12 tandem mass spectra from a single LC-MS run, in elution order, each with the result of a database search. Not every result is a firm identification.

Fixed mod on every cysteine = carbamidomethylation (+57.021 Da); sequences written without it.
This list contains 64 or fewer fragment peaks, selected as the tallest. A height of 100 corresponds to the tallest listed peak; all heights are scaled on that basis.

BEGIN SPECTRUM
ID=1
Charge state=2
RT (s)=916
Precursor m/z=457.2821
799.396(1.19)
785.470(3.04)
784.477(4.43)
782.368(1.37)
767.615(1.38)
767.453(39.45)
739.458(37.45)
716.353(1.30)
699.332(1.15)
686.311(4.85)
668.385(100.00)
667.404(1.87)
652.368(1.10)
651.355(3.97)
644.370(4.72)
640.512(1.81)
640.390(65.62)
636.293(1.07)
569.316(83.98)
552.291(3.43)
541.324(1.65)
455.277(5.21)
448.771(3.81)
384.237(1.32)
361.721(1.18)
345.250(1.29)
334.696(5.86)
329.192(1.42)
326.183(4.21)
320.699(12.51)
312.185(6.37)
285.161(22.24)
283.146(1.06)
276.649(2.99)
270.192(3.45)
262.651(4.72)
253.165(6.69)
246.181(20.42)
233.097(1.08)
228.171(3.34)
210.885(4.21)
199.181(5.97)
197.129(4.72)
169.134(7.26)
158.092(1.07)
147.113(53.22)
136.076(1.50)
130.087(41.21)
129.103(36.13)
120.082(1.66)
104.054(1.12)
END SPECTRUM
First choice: IRNANVVK
Estimated confidence: confident
PTMs: none | Mass error: -0.9 ppm | Bonds covered: 6 of 7
Peak annotations: y1-H2O 129.103, y1-NH3 130.087, y1 147.113, y2-H2O 228.171, y2 246.181, b2-NH3 253.165, b2 270.192, b5-NH3++ 276.649, b5++ 285.161, b6-NH3++ 326.183, b6++ 334.696, y3 345.250, b3 384.237, prec-NH3++ 448.771, b4 455.277, a5 541.324, b5-NH3 552.291, b5 569.316, a6 640.390, y6 644.370, b6-NH3 651.355, b6 668.385, a7 739.458, b7 767.453

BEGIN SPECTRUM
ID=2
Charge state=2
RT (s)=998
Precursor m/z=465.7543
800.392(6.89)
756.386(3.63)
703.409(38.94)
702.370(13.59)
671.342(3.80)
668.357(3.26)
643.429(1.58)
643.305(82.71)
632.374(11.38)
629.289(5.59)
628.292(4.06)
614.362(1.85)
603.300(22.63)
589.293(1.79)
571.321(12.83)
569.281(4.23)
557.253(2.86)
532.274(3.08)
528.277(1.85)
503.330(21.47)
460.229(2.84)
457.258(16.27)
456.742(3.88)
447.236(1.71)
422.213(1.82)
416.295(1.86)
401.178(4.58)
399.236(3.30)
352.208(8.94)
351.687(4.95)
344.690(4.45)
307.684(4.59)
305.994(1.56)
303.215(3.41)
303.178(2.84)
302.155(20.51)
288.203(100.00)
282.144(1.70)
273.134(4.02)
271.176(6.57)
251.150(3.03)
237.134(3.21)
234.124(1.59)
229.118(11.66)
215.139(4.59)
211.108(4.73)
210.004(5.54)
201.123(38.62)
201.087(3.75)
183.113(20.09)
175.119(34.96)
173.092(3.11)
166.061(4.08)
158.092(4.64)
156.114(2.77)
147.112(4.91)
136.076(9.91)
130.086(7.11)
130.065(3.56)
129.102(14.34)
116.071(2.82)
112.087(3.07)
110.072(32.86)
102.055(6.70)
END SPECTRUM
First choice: IEREDIR
Estimated confidence: probable
PTMs: none | Mass error: +1.1 ppm | Bonds covered: 5 of 6
Peak annotations: Imm-E 102.055, Imm-R-NH3 112.087, y1-NH3 158.092, y1 175.119, a2 215.139, y2-NH3 271.176, y2 288.203, y5++ 344.690, b3 399.236, int(RED) 401.178, b4 528.277, y4 532.274, b5 643.305, y5-NH3 671.342, b6 756.386, y6-NH3 800.392

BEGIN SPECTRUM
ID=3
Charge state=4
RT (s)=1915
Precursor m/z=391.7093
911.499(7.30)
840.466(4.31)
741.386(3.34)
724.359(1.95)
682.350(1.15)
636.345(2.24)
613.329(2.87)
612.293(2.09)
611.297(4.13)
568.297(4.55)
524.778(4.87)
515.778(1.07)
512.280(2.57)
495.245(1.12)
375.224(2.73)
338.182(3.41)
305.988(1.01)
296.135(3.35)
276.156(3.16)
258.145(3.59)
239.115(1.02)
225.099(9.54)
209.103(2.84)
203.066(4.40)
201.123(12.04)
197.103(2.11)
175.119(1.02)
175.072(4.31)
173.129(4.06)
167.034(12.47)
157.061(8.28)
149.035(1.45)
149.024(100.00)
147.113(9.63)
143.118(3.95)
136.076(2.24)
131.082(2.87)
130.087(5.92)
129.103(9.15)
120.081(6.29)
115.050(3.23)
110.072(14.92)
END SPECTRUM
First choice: LSDISHAVQTHVEK
Estimated confidence: confident
PTMs: none | Mass error: +1.8 ppm | Bonds covered: 11 of 13
Peak annotations: Imm-H 110.072, y1-H2O 129.103, y1-NH3 130.087, y1 147.113, a2 173.129, b2 201.123, y2-H2O 258.145, y2 276.156, int(SHA) 296.135, int(ISH) 338.182, y3 375.224, y4 512.280, y9-H2O++ 515.778, y9++ 524.778, y10++ 568.297, y5 613.329, y12++ 682.350, b7 724.359, y6 741.386, y7 840.466, y8 911.499

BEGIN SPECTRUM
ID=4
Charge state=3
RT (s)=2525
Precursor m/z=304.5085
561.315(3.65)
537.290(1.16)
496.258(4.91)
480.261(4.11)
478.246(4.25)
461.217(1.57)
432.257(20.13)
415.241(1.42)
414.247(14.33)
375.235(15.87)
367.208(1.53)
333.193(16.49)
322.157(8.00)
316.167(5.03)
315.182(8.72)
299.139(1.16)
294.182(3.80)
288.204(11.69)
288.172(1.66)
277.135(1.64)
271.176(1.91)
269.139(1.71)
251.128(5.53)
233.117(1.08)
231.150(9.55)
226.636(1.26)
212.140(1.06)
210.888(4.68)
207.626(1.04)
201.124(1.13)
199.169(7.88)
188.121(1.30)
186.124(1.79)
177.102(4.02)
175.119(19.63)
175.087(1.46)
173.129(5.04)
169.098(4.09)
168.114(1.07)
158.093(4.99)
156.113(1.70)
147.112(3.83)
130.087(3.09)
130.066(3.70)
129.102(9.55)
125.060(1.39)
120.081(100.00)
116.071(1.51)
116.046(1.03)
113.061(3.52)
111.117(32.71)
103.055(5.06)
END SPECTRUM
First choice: KGFFGSLR
Estimated confidence: confident
PTMs: none | Mass error: +1.3 ppm | Bonds covered: 6 of 7
Peak annotations: Imm-F 120.081, y1-NH3 158.093, b2-H2O 168.114, b2-NH3 169.098, int(SL-CO) 173.129, y1 175.119, b2 186.124, y3++ 188.121, int(SL) 201.124, y4-H2O++ 207.626, y2-NH3 271.176, y2 288.204, b3-H2O 315.182, b3-NH3 316.167, b3 333.193, y3 375.235, y4-H2O 414.247, y4 432.257, b4 480.261, y5-H2O 561.315

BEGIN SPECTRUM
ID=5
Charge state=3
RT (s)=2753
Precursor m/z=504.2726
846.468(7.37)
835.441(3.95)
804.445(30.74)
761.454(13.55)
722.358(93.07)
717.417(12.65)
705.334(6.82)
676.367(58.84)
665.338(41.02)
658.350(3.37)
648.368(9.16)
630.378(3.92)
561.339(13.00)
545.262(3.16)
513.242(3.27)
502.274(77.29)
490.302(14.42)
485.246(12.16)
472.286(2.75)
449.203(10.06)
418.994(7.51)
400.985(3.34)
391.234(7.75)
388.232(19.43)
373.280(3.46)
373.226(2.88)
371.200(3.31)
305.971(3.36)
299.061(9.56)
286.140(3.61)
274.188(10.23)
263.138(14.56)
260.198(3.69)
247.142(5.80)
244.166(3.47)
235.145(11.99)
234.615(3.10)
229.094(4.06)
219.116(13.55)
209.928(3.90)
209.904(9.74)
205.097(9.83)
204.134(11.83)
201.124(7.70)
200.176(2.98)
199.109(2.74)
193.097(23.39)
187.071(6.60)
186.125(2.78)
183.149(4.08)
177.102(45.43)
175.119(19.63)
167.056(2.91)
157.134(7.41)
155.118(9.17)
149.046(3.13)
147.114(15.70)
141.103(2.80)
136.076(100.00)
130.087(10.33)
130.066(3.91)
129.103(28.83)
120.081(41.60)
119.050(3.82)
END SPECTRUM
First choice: KVYVADLGYNNVR
Estimated confidence: confident
PTMs: none | Mass error: +1.3 ppm | Bonds covered: 10 of 12
Peak annotations: Imm-Y 136.076, y1 175.119, int(AD) 187.071, a2 200.176, int(NN) 229.094, int(VY-CO) 235.145, int(VY) 263.138, y2 274.188, int(VAD) 286.140, y3-NH3 371.200, b3-H2O 373.226, y3 388.232, b3 391.234, int(YVAD) 449.203, y4-NH3 485.246, b4 490.302, y4 502.274, b5 561.339, a6 648.368, b6-H2O 658.350, y5 665.338, b6 676.367, y6-NH3 705.334, y6 722.358, y7 835.441, b8 846.468
Looks chimeric with: GFSSEQLIK (2+), giving y1 147.114, b2 205.097, y2 260.198, y3 373.280, y5 630.378, y6 717.417, y7 804.445

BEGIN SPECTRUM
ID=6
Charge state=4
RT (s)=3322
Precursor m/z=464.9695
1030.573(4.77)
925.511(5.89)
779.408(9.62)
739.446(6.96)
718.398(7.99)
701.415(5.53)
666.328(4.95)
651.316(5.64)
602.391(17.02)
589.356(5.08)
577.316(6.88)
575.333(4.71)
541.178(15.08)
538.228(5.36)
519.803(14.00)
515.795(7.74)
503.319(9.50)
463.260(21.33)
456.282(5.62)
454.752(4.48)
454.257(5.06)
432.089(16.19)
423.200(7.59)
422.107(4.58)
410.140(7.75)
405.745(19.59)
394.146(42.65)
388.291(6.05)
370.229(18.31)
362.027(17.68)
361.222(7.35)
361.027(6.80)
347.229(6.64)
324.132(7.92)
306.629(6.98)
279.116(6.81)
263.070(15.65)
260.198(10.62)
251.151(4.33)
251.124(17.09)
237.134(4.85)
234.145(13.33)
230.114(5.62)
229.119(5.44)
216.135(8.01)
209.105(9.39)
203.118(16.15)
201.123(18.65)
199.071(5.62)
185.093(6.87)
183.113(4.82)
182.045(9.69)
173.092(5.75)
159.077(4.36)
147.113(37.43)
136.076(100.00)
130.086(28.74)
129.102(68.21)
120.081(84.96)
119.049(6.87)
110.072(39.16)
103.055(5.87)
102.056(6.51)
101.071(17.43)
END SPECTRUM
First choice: FMDM[Oxidation]YDLDAHVDKIK
Estimated confidence: probable
Close rivals: FM[Oxidation]DMYDLDAHVDKIK (unlikely)
Positional isomers that this scan does not fully resolve.
PTMs: oxidation on M4 | Mass error: +0.2 ppm | Bonds covered: 13 of 14
Peak annotations (best match): Imm-H 110.072, Imm-F 120.081, y1-H2O 129.102, y1-NH3 130.086, Imm-Y 136.076, y1 147.113, int(DL-CO) 201.123, int(AH) 209.105, int(DL) 229.119, int(HV) 237.134, a2 251.124, y2 260.198, int(DM[Oxidation]) 263.070, b2 279.116, int(DAH) 324.132, y6-H2O++ 361.222, y6++ 370.229, y3 388.291, b3 394.146, y7++ 405.745, int(DAHV) 423.200, y8-H2O++ 454.257, y8-NH3++ 454.752, int(VDKI) 456.282, y8++ 463.260, y4 503.319, y9++ 519.803, b4 541.178, y10++ 577.316, y5 602.391, y6 739.446, y8 925.511

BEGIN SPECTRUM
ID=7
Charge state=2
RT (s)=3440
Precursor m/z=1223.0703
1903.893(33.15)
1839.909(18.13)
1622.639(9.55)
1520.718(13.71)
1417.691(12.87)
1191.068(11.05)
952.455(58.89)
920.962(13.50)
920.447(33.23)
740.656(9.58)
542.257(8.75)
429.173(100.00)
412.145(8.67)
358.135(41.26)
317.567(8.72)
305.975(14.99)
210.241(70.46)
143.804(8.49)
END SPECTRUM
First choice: DNQAIPQCTPEKEEAIM[Oxidation]DALR
Estimated confidence: possible
Peak annotations: b3 358.135, b4-NH3 412.145, b4 429.173, b5 542.257, y16-CH4SO++ 920.447, y16++ 952.455, prec-CH4SO++ 1191.068, y12 1417.691, y16 1903.893

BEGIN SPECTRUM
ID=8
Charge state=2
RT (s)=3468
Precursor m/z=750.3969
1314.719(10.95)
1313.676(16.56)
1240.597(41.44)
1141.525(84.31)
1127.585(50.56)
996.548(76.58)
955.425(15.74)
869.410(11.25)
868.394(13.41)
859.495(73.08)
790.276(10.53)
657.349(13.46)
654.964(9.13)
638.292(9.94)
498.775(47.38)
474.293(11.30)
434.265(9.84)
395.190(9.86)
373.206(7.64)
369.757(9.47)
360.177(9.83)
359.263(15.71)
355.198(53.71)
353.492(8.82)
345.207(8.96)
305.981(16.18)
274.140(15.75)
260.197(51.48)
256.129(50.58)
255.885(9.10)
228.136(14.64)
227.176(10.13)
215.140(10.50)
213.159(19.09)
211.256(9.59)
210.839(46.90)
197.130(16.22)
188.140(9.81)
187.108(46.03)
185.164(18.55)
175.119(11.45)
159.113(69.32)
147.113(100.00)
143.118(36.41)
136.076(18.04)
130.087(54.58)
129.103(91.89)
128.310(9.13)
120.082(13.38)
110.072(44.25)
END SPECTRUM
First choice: SVSVMHGNLTDVIK
Estimated confidence: confident
PTMs: none | Mass error: -1.4 ppm | Bonds covered: 9 of 13
Peak annotations: Imm-H 110.072, y1-H2O 129.103, y1-NH3 130.087, y1 147.113, a2 159.113, int(VI-CO) 185.164, b2 187.108, int(LT-H2O) 197.130, int(VI) 213.159, int(LT) 215.140, int(NL) 228.136, b3-H2O 256.129, y2 260.197, b3 274.140, b4-H2O 355.198, y3 359.263, b4 373.206, y4 474.293, y9++ 498.775, y12++ 657.349, y8 859.495, y9 996.548, y10 1127.585, b11 1141.525, b12 1240.597, y12 1313.676

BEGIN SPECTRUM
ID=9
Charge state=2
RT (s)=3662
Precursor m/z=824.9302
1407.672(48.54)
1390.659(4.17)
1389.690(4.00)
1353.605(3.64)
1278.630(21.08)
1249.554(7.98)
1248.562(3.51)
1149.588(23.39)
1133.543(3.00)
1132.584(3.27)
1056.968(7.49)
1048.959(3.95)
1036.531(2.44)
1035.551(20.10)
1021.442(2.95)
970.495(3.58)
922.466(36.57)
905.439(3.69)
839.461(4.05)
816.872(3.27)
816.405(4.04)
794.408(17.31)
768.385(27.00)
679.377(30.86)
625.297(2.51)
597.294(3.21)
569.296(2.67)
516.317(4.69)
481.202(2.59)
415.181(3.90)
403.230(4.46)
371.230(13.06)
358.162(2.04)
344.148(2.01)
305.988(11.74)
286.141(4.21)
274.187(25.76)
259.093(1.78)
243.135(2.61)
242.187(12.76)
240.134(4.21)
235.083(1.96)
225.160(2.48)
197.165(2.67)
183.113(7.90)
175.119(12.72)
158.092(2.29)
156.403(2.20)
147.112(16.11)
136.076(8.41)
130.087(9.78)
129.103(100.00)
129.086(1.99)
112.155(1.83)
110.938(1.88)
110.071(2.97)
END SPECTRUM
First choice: IKEENLQDYLEVR
Estimated confidence: confident
PTMs: none | Mass error: -0.6 ppm | Bonds covered: 12 of 12
Peak annotations: Imm-Y 136.076, y1-NH3 158.092, y1 175.119, b2-NH3 225.160, b2 242.187, int(LE) 243.135, int(EE) 259.093, y2 274.187, b3 371.230, y3 403.230, y4 516.317, b5-NH3 597.294, y5 679.377, y12++ 768.385, y6 794.408, prec-NH3++ 816.405, y7-NH3 905.439, y7 922.466, b8 970.495, y8 1035.551, y9-NH3 1132.584, b9 1133.543, y9 1149.588, y10 1278.630, y11-H2O 1389.690, y11-NH3 1390.659, y11 1407.672

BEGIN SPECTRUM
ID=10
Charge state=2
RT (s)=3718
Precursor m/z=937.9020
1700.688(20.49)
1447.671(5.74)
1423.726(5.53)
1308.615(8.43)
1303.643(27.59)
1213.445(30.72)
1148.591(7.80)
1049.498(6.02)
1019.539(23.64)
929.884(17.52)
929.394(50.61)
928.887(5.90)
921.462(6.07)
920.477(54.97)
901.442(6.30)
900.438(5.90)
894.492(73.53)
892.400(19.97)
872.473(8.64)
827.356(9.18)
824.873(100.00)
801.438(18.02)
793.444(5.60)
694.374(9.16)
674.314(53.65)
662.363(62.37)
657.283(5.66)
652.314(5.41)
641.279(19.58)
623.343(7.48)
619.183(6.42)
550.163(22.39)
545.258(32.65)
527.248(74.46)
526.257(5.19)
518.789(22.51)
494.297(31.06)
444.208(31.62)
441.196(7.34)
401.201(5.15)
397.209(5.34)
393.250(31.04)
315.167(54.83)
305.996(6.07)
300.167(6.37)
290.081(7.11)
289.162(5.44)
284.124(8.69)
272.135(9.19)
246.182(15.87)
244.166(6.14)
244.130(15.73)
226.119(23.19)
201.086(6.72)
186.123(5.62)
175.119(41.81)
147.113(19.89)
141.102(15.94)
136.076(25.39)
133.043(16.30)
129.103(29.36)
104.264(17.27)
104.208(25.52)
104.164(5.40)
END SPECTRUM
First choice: [Gln->pyro-Glu]-QDYCCEFARPYINR
Estimated confidence: probable
PTMs: cyclisation to pyroglutamate on the N-terminus | Mass error: +1.0 ppm | Bonds covered: 6 of 13
Peak annotations: Imm-C(cam) 133.043, Imm-Y 136.076, y1 175.119, y2-NH3 272.135, y2 289.162, y8++ 518.789, b4 550.163, y5 662.363, y6-NH3 801.438, y12++ 824.873, y7-NH3 872.473, prec-NH3++ 929.394, y8-NH3 1019.539, y9-NH3 1148.591, b9 1213.445, y10-NH3 1308.615, b13 1700.688

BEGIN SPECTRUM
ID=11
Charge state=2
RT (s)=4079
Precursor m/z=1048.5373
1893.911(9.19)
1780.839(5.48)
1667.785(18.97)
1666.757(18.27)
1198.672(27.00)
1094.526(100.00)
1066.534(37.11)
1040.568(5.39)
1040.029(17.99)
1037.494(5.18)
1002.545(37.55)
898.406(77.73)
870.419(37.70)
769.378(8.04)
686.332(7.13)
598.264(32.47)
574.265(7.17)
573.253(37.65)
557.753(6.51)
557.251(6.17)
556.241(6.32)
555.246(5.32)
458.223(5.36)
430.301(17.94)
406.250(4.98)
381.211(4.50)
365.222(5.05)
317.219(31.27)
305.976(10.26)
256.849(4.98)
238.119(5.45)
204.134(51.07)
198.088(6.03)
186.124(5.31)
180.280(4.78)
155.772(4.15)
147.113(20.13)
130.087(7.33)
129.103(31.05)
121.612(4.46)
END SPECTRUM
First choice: RYYDNSVPVPSATTDLLGK
Estimated confidence: probable
PTMs: none | Mass error: +0.7 ppm | Bonds covered: 7 of 18
Peak annotations: y1-H2O 129.103, y1-NH3 130.087, y1 147.113, y2-H2O 186.124, y2 204.134, y3 317.219, int(PVPS) 381.211, y4 430.301, int(PSATT) 458.223, int(PSATTD) 573.253, b4 598.264, b7 898.406, y10 1002.545, prec-NH3++ 1040.029, a9 1066.534, b9 1094.526, y12 1198.672, b15 1666.757

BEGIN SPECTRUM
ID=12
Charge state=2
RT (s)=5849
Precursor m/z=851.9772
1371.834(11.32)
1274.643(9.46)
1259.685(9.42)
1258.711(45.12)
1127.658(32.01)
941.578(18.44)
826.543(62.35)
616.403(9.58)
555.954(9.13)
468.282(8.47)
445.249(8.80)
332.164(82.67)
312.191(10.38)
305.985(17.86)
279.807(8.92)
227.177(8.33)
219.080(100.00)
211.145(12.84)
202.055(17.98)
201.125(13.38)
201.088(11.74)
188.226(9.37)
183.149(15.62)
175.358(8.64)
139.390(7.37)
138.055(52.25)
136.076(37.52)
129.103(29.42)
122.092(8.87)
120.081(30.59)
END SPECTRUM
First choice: AM[Oxidation]LIMSVDPISLGVLK
Estimated confidence: probable
PTMs: oxidation on M2 | Mass error: -0.6 ppm | Bonds covered: 7 of 15
Peak annotations: y1-H2O 129.103, int(PI-CO) 183.149, int(IS) 201.125, int(PI) 211.145, b2 219.080, int(LI) 227.177, b3 332.164, b4 445.249, int(PISLG) 468.282, y6 616.403, y8 826.543, y9 941.578, y11 1127.658, y12 1258.711

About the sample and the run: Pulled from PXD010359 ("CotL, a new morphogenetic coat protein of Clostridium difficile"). Sample organism: Clostridioides difficile 630. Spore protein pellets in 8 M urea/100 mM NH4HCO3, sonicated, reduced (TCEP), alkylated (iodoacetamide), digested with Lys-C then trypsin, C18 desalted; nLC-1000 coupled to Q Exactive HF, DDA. Experimental condition: strain: 630; material: spores; extract: total spore proteins, urea 8 M. Proteolysis was carried out with trypsin. Tandem mass spectra were obtained on Q Exactive HF by means of HCD fragmentation.